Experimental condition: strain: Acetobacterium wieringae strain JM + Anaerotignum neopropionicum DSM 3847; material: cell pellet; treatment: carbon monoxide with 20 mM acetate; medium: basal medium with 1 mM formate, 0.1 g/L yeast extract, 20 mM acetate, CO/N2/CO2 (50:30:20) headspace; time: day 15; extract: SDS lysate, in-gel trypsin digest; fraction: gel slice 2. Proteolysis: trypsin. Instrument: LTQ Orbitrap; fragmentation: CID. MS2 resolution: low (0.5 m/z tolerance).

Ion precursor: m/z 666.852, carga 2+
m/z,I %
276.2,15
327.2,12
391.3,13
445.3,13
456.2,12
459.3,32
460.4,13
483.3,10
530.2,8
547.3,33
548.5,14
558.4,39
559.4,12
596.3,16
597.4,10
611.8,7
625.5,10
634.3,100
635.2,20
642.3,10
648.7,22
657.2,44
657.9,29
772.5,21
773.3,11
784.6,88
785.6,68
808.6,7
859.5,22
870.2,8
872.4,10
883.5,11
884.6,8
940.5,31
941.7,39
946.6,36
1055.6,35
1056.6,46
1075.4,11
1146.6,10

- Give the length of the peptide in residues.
  Residues: 13.

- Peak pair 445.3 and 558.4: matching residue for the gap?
  The gap comes to 113.1. The residue that fits is leucine or isoleucine (L/I), residue mass 113.1.

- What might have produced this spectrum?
  1) VSAESSVDINLAK 99%

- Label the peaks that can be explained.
  445.3 -> y4; 558.4 -> y5; 772.5 -> y7; 859.5 -> y8; 946.6 -> y9; 1146.6 -> y11; 456.2 -> b5-H2O; 559.4 -> y5 13C; 773.3 -> y7 13C